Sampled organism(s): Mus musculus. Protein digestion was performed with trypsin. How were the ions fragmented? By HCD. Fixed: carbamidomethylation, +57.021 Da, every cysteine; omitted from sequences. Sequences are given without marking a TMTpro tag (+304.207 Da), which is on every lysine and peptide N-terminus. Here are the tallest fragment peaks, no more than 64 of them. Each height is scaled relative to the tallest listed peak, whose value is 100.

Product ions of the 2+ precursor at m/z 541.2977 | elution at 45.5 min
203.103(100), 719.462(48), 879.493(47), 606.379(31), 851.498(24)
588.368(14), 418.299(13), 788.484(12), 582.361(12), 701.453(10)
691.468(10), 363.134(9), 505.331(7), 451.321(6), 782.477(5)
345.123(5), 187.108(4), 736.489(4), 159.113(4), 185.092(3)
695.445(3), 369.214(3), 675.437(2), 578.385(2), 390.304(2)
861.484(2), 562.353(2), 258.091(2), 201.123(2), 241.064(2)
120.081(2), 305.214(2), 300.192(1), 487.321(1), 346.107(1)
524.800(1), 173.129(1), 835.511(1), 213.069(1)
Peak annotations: 203.103 [y2]; 363.134 [y3]; 418.299 [b1]; 505.331 [b2]; 606.379 [b3]; 719.462 [b4]; 879.493 [b5]; 185.092 [y2-H2O]; 345.123 [y3-H2O]; 487.321 [b2-H2O]; 588.368 [b3-H2O]; 701.453 [b4-H2O]; 861.484 [b5-H2O]; 390.304 [a1]; 578.385 [a3]; 691.468 [a4]; 851.498 [a5]; 258.091 [internal CP]; 305.214 [intact tag]
Peptide candidates:
- LSTLCPS (prob. 98%)
Mods: only the fixed ones
Chemical formula: C40[13C]7H81N9[15N]2O15S
Error: -0.1 ppm
Share of listed intensity explained: 83%
Cleavages seen: 5 of 6
Organism: Mus musculus